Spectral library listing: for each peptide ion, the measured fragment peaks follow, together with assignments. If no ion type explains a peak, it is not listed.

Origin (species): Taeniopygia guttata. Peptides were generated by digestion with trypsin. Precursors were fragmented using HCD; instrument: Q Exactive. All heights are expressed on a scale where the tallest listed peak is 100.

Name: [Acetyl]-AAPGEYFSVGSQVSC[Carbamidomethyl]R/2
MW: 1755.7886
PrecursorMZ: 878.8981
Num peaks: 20
136.0757 18 imm(Y)
175.1188 65 y1
185.0922 8 b2
226.1188 14 int. APG
244.1294 14 int. SVG
284.1237 100 int. PGE
355.1605 13 int. APGE
422.1809 25 y3
447.1875 42 int. PGEY
468.2073 14 b5
521.2512 14 y4
594.2561 20 int. PGEYF
631.2736 7 b6
736.3402 20 y6
786.8564 8 y14++
793.3604 88 y7
892.4265 32 y8
979.4632 65 y9
1126.5350 48 y10
1289.5925 33 y11
Chance of being right: 99%